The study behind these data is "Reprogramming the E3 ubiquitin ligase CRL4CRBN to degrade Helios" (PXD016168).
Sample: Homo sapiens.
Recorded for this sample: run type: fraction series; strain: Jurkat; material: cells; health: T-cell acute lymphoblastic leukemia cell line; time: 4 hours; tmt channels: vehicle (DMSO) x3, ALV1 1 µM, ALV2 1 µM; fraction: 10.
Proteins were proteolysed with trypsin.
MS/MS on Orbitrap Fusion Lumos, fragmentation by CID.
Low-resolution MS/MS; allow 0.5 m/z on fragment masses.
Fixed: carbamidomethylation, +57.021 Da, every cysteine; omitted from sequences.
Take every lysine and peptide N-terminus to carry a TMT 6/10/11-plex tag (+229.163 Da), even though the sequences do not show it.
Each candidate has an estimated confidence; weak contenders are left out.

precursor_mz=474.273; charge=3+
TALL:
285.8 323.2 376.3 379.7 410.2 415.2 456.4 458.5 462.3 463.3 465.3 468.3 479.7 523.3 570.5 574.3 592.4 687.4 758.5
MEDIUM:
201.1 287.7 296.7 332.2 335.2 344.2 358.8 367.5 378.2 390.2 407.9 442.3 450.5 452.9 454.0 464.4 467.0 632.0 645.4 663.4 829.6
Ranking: {"EQSLAAESK": 0.99}
PTMs: only the fixed ones; Backbone bonds with an ion: 6 of 8; From protein: Kinesin-like protein KIF11 (KIF11, P52732); Species: Homo sapiens; Observed mass: 1419.797 Da; Order not shown by the fragments: E1-S3
Fragment matches:
* 415.2 = b6++
* 523.3 = b8++
* 463.3 = y2
* 379.7 = b5++
* 376.3 = y1
* 758.5 = b5
* 592.4 = y3
* 687.4 = b4
* 574.3 = b3
* 323.2 = y4-H2O++
* 479.7 = b7++
* 829.6 = b6 or y6-H2O
* 358.8 = y5-H2O++
* 344.2 = b4++
* 332.2 = y4++
* 464.4 = y2 isotope
* 645.4 = y4-H2O
* 335.2 = b4-H2O++
* 663.4 = y4
* 296.7 = y3++